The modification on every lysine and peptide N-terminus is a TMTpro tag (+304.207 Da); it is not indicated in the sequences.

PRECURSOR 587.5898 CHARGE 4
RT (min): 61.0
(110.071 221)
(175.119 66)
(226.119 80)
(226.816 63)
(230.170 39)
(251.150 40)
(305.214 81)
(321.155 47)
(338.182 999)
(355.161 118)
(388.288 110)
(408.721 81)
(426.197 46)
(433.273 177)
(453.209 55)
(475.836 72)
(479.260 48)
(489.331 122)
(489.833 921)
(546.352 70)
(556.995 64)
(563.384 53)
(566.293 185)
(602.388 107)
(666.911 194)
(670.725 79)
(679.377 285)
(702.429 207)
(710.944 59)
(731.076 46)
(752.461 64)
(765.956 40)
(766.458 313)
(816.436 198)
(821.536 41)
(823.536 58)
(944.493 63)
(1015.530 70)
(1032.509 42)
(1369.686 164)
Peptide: QLKPQEAQHLLDYR
Confidence in the match: 0.99
Modifications: only the fixed ones; Chemical formula: C93[13C]14H173N25[15N]4O29; Calculated mass: 2346.3305 Da; Error: -0.2 ppm; Bond coverage: 12 of 13; Precursor neutral mass: 2346.330 Da; Residues the ladder does not order: P4-Q5
Ion assignments:
338.18	y2
489.83	b3 2+
766.46	b8 2+
679.38	y5
110.07	immonium H
702.43	b7 2+
816.44	y6
666.91	b6 2+
566.29	y4
433.27	b1
1369.69	y11
355.16	internal-PQE
602.39	b5 2+
408.72	y6 2+
305.21	whole tag
226.12	internal-PQ
670.73	b12 3+
546.35	b2
1015.53	y8
175.12	y1
557.00	b9 3+
944.49	y7
453.21	y3
479.26	internal-HLLD
321.16	y2-NH3
426.20	internal-PQEA
251.15	internal-HL

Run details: Proteins were digested with trypsin. Note that the instrument was Orbitrap Fusion Lumos.